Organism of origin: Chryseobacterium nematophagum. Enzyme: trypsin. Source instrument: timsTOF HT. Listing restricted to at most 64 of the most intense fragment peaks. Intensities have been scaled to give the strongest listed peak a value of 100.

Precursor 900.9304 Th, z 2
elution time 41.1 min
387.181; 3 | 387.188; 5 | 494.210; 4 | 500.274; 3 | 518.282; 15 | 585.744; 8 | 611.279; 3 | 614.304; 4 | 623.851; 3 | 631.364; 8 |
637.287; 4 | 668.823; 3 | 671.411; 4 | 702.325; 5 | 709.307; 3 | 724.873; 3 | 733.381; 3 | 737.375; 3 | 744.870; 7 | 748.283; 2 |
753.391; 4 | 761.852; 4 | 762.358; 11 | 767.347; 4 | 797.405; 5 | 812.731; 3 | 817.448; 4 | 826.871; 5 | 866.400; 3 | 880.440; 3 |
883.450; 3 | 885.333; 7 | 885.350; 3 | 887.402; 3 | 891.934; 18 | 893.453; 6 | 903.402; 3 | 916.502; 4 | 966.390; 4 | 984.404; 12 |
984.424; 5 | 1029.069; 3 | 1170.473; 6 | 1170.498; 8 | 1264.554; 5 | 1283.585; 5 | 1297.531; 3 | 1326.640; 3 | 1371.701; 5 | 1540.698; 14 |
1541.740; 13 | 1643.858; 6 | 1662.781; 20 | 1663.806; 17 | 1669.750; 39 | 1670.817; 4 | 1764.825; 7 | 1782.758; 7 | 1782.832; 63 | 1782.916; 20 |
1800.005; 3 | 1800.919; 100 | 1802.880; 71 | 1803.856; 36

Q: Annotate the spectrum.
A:
518.282,y4
631.364,y5
817.448,y6
916.502,y7
1663.806,y13
885.333,b7
984.404,b8
1170.473,b9
585.744,b9(2+)
1283.585,b10
1540.698,b12
1669.750,b13
500.274,y4-18
966.390,b8-18
761.852,b12-18(2+)
762.358,b12-17(2+)
826.871,b13-17(2+)
891.934,parent-18(2+)
387.188,int KEE

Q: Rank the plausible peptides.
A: HPEEYNDVWLKEEL
ID confidence: 99%

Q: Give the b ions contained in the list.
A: b7, b8, b9, b10, b12 and b13.

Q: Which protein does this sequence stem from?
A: N-acetyltransferase (D1632_08370, A0A3M7LC34), residues 85 to 98.